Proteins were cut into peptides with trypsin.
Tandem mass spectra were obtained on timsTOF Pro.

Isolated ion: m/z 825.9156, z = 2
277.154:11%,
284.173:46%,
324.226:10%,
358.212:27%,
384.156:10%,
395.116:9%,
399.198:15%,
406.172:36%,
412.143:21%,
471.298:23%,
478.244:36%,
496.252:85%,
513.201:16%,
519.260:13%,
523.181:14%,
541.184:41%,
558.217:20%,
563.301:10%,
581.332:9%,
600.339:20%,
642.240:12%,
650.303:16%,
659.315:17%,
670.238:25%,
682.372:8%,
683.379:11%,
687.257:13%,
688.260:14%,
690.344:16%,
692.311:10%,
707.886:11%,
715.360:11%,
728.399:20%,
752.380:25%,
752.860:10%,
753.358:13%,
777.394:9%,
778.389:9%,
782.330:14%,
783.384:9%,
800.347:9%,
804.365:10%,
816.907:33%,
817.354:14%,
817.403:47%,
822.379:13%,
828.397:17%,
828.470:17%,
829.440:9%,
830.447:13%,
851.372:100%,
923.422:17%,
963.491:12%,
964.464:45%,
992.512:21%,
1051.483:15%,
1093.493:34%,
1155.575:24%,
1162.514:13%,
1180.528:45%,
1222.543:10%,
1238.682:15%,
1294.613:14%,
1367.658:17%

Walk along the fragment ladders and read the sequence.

The precursor is at m/z 825.9156, its charge is 2+, and its neutral mass is 1649.817 Da.

y ions, from the C-terminus, starting at water plus a proton (19.018):
y2 284.173: +265.155 = tentatively H + K, order unknown
y3 399.198: +115.025 = perhaps D
y4 496.252: +97.054 = P
y5 659.315: +163.063 = Y
y6 822.379: +163.064 = Y
y7 923.422: +101.043 = T
y8 1051.483: +128.061 = Q
y9 1180.528: +129.045 = E
MH+ exceeds the last y ion by 470.30, corresponding to a gap of unknown composition

The b-ion series, read from the N-terminus, with a start of 1.007 (one proton):
b ion 358.212: +357.205 = a gap of unknown composition
b ion 471.298: +113.086 = L/I
b ion 600.339: +129.041 = E
b ion 728.399: +128.060 = Q
b ion 829.440: +101.041 = T
b ion 992.512: +163.072 = Y
b ion 1155.575: +163.063 = Y
b ion 1367.658: +212.083 = tentatively D + P, order unknown
Last b ion to whole peptide (MH+, less water): 265.16 = tentatively H + K, order unknown

So far the sequence reads [357.205]LEQTYYP[115.025][265.155], with masses in place of the unread parts. L = Leu or Ile.

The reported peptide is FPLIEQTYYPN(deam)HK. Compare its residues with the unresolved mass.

357.205 Da is FPL, whose residues add up to 357.205.
115.025 Da is N(deam), whose residues add up to 115.027.
265.155 Da is HK, whose residues add up to 265.154.
Whole peptide: calculated 1649.809 Da, measured 1649.817.

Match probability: 99%
Matched peaks:
  496.252 y4
  817.403 p-NH3^2+
  284.173 y2
  1180.528 y9
  478.244 y4-H2O
  816.907 p-H2O^2+
  358.212 b3
  752.380 y12^2+
  1155.575 b9
  471.298 b4
  992.512 b8
  728.399 b6
  600.339 b5
  923.422 y7
  659.315 y5
  1367.658 b11
  1051.483 y8
  399.198 y3
  822.379 y6
  753.358 b12^2+ 13C
  1162.514 y9-H2O
  752.860 b12^2+
  324.226 PLI internal
  581.332 PLIEQ internal
  829.440 b7